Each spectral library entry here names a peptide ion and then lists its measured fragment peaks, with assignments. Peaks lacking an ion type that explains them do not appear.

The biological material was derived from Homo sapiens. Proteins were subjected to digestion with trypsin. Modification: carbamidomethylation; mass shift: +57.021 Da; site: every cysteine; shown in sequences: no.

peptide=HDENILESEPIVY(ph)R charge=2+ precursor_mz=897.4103
496.170(27) <b(4)>
517.218(20) <y(3)>
581.268(33) <a(5)>
609.269(75) <b(5)>
722.353(100) <b(6)>
727.348(37) <y(5)>
851.386(35) <b(7)>
888.392(21) <precursor-H2O(2+)>
938.423(24) <b(8)>
943.438(21) <y(7)>
1055.462(21) <y(8)-NH3>
1072.471(30) <y(8)>
1185.553(39) <y(9)>
ID confidence: 0.99

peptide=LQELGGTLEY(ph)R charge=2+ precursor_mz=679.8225
242.146(17) <b(2)>
371.191(67) <b(3)>
418.146(9) <y(2)>
484.281(9) <b(4)>
547.187(14) <y(3)>
614.275(9) <y(10)-H2O(2+)>
614.765(9) <y(10)-NH3(2+)>
660.275(17) <y(4)>
670.823(10) <precursor-H2O(2+)>
671.317(10) <precursor-NH3(2+)>
761.317(9) <y(5)>
818.348(29) <y(6)>
875.367(100) <y(7)>
988.446(21) <y(8)>
1100.482(8) <y(9)-NH3>
1117.497(10) <y(9)>
1228.517(8) <y(10)-NH3>
ID confidence: 0.99